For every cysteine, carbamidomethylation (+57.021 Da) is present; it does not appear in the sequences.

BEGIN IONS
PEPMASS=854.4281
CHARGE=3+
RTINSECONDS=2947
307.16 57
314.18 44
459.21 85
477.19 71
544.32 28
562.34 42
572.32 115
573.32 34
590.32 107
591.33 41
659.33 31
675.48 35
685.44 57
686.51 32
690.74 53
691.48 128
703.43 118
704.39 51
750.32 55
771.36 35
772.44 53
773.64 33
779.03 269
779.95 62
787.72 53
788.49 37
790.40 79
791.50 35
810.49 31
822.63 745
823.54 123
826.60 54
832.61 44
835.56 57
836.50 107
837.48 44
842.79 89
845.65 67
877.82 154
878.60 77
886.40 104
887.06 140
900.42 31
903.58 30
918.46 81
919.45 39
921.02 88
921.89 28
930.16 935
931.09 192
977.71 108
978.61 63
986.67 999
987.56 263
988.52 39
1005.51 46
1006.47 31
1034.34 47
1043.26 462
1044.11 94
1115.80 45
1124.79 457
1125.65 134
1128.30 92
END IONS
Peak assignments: 986.67 is y17 2+, 930.16 is y16 2+, 822.63 is y14 2+, 1043.26 is y18 2+, 1124.79 is y19 2+, 779.03 is y13 2+, 703.43 is b6, 572.32 is b5-H2O, 590.32 is b5, 886.40 is y15 2+, 1128.30 is b20 2+, 921.02 is y16-H2O 2+, 459.21 is b4-H2O, 918.46 is b8, 790.40 is b7, 477.19 is b4, 685.44 is b6-H2O, 307.16 is y2, 772.44 is b7-H2O, 704.39 is b6 13C, 1005.51 is b9, 314.18 is b3, 591.33 is b5 13C, 919.45 is b8 13C, 791.50 is b7 13C, 771.36 is y6, 573.32 is b5-H2O 13C, 686.51 is b6-H2O 13C, 1006.47 is b9 13C
Hits:
1. EAIYILSQSPDEMLTVHVLDCK - 0.90
Modifications: only the fixed ones; Chemical formula: C112H181N27O37S2; Error: +2.8 ppm; Intensity explained: 67%; Bonds covered: 9 of 21; Order taken from the database: E1-I3, P10-V16, H17-D20, C21-K22

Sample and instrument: Conditions of this sample: run type: standard; material: synthetic tryptic peptide pool. Which instrument and fragmentation? Orbitrap Fusion ETD and CID. Fragment tolerance: 0.5 m/z. Origin: chemical peptide synthesis.